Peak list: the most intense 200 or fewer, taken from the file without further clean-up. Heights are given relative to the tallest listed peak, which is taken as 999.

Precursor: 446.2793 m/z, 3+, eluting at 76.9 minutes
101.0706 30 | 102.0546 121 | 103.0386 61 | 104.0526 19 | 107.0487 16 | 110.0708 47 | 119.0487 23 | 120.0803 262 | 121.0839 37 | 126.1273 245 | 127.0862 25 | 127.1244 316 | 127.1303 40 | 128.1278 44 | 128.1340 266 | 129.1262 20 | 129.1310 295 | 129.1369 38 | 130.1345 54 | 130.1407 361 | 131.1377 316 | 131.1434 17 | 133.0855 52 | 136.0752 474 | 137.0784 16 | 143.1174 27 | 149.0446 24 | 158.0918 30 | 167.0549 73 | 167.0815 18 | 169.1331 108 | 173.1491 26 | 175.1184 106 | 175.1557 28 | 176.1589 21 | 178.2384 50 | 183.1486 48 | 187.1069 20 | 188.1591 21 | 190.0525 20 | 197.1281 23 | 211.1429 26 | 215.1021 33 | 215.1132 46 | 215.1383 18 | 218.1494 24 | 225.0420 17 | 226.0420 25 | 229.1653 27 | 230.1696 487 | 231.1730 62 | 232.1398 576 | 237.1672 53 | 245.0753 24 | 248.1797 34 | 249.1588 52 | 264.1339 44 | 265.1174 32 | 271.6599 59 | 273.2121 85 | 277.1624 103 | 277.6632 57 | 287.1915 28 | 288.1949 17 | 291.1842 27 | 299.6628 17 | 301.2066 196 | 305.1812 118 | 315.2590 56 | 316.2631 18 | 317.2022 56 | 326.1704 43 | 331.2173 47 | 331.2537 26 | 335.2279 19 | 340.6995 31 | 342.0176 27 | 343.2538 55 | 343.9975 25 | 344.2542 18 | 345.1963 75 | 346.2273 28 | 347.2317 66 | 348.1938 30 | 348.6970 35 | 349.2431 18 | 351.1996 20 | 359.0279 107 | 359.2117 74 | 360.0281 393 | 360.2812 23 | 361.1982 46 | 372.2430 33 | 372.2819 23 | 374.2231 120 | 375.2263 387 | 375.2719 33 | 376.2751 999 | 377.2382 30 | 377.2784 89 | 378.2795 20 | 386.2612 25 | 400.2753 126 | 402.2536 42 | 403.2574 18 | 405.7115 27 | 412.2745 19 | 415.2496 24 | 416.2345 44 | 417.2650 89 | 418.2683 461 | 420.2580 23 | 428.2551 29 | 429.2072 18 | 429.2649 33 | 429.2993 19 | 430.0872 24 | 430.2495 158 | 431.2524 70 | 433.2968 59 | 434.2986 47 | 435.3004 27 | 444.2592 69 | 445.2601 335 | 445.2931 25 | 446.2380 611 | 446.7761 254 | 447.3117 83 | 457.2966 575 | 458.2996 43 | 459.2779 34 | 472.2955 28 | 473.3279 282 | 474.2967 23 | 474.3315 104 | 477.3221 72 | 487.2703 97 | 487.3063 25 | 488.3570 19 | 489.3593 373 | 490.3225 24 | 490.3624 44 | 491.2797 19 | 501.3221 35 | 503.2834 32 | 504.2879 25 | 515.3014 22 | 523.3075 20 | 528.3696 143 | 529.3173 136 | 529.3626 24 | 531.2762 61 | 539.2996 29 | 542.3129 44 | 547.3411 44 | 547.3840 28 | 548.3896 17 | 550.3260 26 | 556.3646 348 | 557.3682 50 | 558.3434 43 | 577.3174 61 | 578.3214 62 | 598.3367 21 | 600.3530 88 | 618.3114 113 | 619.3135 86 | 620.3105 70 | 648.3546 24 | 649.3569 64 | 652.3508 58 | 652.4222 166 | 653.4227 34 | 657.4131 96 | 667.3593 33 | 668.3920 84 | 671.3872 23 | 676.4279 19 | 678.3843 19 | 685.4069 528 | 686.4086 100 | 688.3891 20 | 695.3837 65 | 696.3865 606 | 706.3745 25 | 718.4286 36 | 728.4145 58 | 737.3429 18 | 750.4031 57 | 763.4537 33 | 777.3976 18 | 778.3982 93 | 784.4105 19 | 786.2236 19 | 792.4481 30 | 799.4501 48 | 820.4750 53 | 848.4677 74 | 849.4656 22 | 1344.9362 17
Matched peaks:
376.2751	y1 +K[+229.1629]
489.3593	y2 +I
652.4222	y3 +Y
301.2066	b1 +[+229.1629]-A
400.2753	b2 +V
457.2966	b3 +G
556.3646	b4 +V
685.4069	b5 +E
848.4677	b6 +Y
763.4537	y4-H2O
273.2121	a1
372.2819	a2
429.2993	a3
528.3696	a4
657.4131	a5
820.4750	a6
102.0546	immonium E
136.0752	immonium Y
230.1696	intact tag
126.1273	tag reporter
127.1244	tag reporter
127.1303	tag reporter
128.1278	tag reporter
128.1340	tag reporter
129.1262	tag reporter
129.1310	tag reporter
129.1369	tag reporter
130.1345	tag reporter
130.1407	tag reporter
131.1377	tag reporter
131.1434	tag reporter
137.0784	immonium Y isotope
231.1730	intact tag isotope
377.2784	y1 isotope
378.2795	y1 2nd isotope
458.2996	b3 isotope
490.3624	y2 isotope
557.3682	b4 isotope
653.4227	y3 isotope
686.4086	b5 isotope
849.4656	b6 isotope
Top candidate: [+229.1629]-AVGVEYIK[+229.1629], 0.99
Modifications: a TMT 6/10/11-plex tag on the N-terminus and a TMT 6/10/11-plex tag on K8 | Explained intensity: 41% | Bond coverage: 7 of 7 | Residues the ladder does not order: none

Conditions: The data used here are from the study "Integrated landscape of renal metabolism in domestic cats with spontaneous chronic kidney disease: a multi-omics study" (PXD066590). Organism(s): Felis catus. The sample: material: kidney cortex. Proteolysis was carried out with trypsin. Recorded on Orbitrap Fusion Lumos.